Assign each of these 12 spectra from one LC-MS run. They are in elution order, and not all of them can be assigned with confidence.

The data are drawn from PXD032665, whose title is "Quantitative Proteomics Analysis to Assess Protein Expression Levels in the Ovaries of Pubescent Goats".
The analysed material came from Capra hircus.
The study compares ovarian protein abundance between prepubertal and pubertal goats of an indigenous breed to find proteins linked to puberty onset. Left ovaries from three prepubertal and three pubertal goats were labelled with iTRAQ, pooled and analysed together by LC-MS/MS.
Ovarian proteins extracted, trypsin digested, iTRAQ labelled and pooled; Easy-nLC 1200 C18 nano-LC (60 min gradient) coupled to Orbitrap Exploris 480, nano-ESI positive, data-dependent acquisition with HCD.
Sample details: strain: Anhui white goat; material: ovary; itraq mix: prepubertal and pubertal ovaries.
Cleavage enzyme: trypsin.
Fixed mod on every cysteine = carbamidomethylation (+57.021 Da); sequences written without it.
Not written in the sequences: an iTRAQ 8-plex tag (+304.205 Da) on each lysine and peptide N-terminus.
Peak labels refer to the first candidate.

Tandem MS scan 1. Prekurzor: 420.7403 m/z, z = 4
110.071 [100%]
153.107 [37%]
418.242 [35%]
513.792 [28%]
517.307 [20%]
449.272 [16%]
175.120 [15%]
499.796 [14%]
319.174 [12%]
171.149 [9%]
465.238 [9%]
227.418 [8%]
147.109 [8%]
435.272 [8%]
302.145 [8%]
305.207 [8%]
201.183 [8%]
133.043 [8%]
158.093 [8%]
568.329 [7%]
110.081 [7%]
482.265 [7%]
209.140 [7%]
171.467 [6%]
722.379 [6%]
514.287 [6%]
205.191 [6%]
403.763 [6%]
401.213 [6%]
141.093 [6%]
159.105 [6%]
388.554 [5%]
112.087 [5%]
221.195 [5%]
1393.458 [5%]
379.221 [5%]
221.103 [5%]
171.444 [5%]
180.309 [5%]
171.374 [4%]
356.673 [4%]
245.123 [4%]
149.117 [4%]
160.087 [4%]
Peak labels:
y1: 175.120
y3: 319.174
y4: 418.242
y5: 517.307
b1: 465.238
b2^2: 449.272
b3^2: 513.792
b4^3: 388.554
y1-NH3: 158.093
y2-NH3: 245.123
y3-NH3: 302.145
y4-NH3: 401.213
imm(H): 110.071
imm(R-NH3): 112.087
imm(C(cam)): 133.043
Top hit: CKEHVVGSR
P(correct): 98%
Close rivals: none
Modifications: only the fixed ones
Theoretical neutral mass: 1678.9398 Da
Precursor error: -4.6 ppm
Share of listed intensity explained: 57%
Bonds covered: 7 of 8
Observed mass: 1678.932 Da
Stretches of unproven order: G7-S8

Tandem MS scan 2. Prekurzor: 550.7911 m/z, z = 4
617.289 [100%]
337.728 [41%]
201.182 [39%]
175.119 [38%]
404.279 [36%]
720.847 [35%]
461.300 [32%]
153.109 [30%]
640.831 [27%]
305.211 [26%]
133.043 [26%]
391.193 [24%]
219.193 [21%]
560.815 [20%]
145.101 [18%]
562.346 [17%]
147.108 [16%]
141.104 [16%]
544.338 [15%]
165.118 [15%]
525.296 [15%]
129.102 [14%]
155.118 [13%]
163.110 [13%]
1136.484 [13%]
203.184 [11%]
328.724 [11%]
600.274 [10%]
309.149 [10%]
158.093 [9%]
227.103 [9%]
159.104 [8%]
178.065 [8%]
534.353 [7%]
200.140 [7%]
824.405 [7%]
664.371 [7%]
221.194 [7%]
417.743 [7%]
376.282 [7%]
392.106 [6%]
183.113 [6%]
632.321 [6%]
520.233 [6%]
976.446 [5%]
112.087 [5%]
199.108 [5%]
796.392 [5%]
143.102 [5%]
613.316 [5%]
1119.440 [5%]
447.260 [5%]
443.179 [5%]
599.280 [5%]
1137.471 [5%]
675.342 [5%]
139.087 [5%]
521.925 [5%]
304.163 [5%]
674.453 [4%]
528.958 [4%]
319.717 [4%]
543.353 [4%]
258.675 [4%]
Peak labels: none
Top hit: unassigned
Observed mass: 2199.135 Da

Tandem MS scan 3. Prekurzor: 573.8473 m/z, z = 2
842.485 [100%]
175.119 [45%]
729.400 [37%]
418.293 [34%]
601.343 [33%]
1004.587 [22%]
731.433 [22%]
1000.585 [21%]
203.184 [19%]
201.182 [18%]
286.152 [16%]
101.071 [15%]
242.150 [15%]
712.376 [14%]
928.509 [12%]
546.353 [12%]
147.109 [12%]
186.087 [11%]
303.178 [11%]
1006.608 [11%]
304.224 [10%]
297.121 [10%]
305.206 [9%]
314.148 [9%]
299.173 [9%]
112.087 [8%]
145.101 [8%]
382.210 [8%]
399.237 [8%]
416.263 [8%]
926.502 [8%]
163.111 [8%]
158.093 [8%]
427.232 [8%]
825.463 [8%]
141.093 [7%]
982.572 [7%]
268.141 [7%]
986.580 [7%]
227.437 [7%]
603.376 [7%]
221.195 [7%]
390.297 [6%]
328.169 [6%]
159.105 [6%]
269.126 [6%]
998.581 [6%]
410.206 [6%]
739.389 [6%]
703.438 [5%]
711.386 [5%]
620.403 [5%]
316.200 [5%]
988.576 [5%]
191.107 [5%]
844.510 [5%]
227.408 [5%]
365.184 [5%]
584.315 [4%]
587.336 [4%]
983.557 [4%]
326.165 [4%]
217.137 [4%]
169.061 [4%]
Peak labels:
y1: 175.119
y2: 303.178
y3: 416.263
y5: 601.343
y6: 729.400
b1: 418.293
b2: 546.353
b3: 603.376
b4: 731.433
b5: 844.510
y1-NH3: 158.093
y2-NH3: 286.152
y3-NH3: 399.237
y5-NH3: 584.315
y6-NH3: 712.376
a1: 390.297
a4: 703.438
GQL internal: 299.173
QGQ internal: 314.148
QGQL internal: 427.232
imm(Q): 101.071
imm(R-NH3): 112.087
Top hit: LQGQLQR
P(correct): 90%
Close rivals: none
Modifications: only the fixed ones
Theoretical neutral mass: 1145.6824 Da
Precursor error: -2.0 ppm
Share of listed intensity explained: 42%
Bonds covered: 6 of 6
Observed mass: 1145.680 Da
Stretches of unproven order: none

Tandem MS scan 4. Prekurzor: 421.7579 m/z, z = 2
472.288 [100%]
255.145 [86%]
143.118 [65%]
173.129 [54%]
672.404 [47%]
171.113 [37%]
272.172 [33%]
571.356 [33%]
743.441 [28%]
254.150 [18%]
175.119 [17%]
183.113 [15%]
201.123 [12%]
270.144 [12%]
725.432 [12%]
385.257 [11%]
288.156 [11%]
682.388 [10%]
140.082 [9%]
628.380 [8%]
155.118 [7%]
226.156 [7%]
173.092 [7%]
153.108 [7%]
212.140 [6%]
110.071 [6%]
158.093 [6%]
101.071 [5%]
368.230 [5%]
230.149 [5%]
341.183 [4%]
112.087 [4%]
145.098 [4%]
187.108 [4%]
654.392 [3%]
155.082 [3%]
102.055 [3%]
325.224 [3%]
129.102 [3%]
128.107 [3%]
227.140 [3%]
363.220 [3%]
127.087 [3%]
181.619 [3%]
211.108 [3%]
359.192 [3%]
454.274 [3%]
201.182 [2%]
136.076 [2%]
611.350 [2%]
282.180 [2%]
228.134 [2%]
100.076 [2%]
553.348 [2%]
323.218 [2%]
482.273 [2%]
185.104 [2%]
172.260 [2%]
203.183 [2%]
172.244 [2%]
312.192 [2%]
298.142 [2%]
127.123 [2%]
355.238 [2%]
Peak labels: none
Top hit: unidentified
Observed mass: 841.501 Da

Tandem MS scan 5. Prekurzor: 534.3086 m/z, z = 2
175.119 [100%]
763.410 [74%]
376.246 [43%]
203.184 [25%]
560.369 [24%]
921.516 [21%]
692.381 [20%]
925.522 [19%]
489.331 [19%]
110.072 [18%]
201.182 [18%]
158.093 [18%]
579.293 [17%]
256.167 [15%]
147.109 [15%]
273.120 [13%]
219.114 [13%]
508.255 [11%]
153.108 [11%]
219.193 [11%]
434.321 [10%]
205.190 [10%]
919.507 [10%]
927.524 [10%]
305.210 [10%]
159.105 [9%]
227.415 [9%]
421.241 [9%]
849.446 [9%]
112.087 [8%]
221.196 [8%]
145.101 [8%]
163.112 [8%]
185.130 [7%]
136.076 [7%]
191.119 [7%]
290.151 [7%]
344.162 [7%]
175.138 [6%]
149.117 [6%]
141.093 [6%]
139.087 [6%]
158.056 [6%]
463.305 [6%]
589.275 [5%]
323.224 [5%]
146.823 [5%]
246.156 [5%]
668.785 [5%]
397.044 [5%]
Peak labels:
y1: 175.119
y2: 290.151
y4: 508.255
y5: 579.293
y6: 692.381
b1: 376.246
b2: 489.331
b3: 560.369
y1-NH3: 158.093
y2-NH3: 273.120
y3-NH3: 344.162
imm(R-NH3): 112.087
Top hit: AIAFADR
P(correct): 60%
Close rivals: none
Observed mass: 1066.603 Da

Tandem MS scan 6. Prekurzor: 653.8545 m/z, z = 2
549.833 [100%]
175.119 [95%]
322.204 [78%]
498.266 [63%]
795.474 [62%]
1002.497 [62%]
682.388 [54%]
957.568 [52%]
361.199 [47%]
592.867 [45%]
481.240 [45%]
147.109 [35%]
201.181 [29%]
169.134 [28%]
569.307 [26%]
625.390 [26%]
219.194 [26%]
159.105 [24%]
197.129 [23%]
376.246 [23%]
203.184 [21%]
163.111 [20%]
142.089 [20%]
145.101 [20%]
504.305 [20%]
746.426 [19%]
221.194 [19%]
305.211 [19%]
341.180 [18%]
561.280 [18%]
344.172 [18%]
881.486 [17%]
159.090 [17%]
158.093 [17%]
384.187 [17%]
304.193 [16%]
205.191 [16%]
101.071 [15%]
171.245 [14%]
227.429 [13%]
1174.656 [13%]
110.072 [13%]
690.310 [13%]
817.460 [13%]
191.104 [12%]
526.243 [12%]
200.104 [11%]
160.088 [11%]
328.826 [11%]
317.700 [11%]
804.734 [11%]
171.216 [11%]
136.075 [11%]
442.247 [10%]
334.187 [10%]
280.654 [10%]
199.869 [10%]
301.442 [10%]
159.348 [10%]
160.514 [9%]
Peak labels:
y1: 175.119
y2: 361.199
y4: 561.280
y5: 690.310
b1: 376.246
b2: 504.305
b4: 746.426
b5: 817.460
y1-NH3: 158.093
y2-NH3: 344.172
imm(Q): 101.071
imm(W): 159.090
intact tag: 305.211
Top hit: AQIEAEWR
P(correct): 90%
Close rivals: none
Modifications: only the fixed ones
Theoretical neutral mass: 1305.6984 Da
Precursor error: -3.0 ppm
Share of listed intensity explained: 22%
Bonds covered: 7 of 7
Observed mass: 1305.694 Da
Stretches of unproven order: none

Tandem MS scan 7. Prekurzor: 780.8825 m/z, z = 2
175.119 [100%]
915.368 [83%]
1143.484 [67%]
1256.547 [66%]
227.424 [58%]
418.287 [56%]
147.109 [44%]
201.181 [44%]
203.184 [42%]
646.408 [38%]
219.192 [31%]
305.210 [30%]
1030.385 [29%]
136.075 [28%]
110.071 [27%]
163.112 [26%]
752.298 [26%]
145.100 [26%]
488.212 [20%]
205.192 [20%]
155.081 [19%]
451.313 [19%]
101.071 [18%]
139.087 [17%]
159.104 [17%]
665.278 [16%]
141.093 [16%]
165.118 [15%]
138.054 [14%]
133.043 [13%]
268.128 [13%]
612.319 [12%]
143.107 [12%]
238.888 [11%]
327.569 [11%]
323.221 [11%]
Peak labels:
y1: 175.119
y5: 665.278
y6: 752.298
y7: 915.368
y8: 1030.385
y9: 1143.484
b3: 646.408
y4-NH3: 488.212
imm(Q): 101.071
imm(C(cam)): 133.043
imm(Y): 136.075
intact tag: 305.210
Top hit: ILDYSCSQDR
P(correct): 95%
Close rivals: none
Modifications: only the fixed ones
Theoretical neutral mass: 1559.7557 Da
Precursor error: -3.3 ppm
Share of listed intensity explained: 43%
Bonds covered: 6 of 9
Observed mass: 1559.750 Da
Stretches of unproven order: C6-D9

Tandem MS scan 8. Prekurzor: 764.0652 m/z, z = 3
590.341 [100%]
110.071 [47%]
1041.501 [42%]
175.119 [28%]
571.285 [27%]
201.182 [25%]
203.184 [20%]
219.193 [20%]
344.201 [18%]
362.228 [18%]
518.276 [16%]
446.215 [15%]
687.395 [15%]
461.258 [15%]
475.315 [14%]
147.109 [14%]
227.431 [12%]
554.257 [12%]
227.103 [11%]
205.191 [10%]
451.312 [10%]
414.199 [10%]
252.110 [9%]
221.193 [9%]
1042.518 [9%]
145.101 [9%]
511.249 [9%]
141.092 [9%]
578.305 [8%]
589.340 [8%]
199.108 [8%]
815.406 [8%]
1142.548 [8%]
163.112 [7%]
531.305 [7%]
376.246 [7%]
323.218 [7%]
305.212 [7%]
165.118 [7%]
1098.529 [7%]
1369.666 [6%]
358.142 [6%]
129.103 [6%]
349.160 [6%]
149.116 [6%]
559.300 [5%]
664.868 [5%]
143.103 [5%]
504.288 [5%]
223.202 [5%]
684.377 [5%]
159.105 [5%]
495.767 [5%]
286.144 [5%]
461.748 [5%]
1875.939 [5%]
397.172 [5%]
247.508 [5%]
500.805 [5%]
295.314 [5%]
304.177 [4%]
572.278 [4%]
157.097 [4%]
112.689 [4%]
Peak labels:
y1: 175.119
y5: 571.285
y5^2: 286.144
y6: 684.377
y7: 815.406
y9: 1041.501
y10: 1142.548
y12: 1369.666
b1: 362.228
b2: 475.315
b3: 590.341
b4: 687.395
b6^2: 461.258
b7^2: 518.276
y5-NH3: 554.257
b10-H2O^2: 664.868
TP internal: 199.108
PE internal: 227.103
HN internal: 252.110
PHN internal: 349.160
PEM internal: 358.142
PPSD internal: 397.172
PPHN internal: 446.215
PPHNL internal: 559.300
imm(H): 110.071
intact tag: 305.212
Top hit: GIDPPHNLTPEMIPPSDR
P(correct): 99%
Close rivals: none
Modifications: only the fixed ones
Theoretical neutral mass: 2289.1730 Da
Precursor error: +0.3 ppm
Share of listed intensity explained: 58%
Bonds covered: 12 of 17
Observed mass: 2289.174 Da
Stretches of unproven order: P5-H6, P10-E11, P14-D17

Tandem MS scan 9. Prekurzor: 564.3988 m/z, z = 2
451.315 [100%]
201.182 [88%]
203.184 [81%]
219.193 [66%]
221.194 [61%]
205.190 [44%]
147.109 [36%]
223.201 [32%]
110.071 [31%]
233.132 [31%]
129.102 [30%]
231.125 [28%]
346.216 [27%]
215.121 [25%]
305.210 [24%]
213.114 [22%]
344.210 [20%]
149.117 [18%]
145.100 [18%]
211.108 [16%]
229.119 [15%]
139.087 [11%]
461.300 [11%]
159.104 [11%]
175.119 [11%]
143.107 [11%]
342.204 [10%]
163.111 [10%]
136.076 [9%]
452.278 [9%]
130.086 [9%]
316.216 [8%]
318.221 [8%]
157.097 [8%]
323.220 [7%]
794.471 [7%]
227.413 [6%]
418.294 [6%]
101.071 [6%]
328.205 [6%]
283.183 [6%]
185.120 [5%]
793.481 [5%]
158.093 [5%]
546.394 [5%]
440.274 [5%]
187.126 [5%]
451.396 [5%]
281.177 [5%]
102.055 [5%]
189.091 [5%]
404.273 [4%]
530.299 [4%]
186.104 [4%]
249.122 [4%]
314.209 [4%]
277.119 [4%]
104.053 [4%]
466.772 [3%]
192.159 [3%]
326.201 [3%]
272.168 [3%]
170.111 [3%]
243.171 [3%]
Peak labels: none
Top hit: not identified
Observed mass: 1126.783 Da

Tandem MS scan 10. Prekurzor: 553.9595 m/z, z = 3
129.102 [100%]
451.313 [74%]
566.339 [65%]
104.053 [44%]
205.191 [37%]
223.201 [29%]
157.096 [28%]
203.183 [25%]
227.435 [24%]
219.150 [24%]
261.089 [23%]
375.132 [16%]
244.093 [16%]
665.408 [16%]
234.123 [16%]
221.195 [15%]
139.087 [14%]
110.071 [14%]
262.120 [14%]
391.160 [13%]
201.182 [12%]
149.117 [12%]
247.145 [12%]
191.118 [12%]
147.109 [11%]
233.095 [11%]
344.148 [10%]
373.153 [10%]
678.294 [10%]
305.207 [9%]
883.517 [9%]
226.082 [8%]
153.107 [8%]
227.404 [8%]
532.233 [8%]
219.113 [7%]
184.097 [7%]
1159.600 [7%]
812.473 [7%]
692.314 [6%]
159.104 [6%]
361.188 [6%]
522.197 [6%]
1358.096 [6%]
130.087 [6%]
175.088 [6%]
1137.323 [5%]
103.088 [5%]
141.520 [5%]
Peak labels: none
Top hit: unidentified
Observed mass: 1658.857 Da

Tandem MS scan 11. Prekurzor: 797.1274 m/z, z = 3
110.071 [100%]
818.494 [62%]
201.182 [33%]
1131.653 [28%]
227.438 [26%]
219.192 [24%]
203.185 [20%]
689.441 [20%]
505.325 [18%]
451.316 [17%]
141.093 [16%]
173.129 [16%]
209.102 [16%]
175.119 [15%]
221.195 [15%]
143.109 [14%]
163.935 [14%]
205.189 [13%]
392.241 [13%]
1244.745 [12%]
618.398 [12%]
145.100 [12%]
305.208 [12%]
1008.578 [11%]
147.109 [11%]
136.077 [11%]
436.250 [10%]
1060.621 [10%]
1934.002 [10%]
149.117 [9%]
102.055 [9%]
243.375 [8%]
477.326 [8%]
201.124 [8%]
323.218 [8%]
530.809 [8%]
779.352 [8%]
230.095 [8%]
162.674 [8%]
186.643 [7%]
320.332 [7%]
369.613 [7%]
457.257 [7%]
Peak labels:
y1: 451.316
y6: 1008.578
b1: 392.241
b2: 505.325
b4: 689.441
b5: 818.494
b7: 1060.621
b8: 1131.653
b9: 1244.745
a2: 477.326
HA internal: 209.102
imm(E): 102.055
imm(H): 110.071
Top hit: SLLAEIEALHAQMNIK
P(correct): 98%
Close rivals: none
Modifications: only the fixed ones
Theoretical neutral mass: 2388.3660 Da
Precursor error: -2.4 ppm
Share of listed intensity explained: 46%
Bonds covered: 9 of 15
Observed mass: 2388.360 Da
Stretches of unproven order: L3-A4, I6-E7, A11-I15

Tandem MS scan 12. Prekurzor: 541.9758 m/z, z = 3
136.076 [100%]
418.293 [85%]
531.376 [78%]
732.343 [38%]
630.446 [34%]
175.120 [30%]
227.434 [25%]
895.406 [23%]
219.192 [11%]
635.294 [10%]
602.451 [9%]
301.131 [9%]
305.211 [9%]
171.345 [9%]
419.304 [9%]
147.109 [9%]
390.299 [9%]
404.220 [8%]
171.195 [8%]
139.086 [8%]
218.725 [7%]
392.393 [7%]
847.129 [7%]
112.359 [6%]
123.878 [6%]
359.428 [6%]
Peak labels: none
Top hit: not identified
Observed mass: 1622.906 Da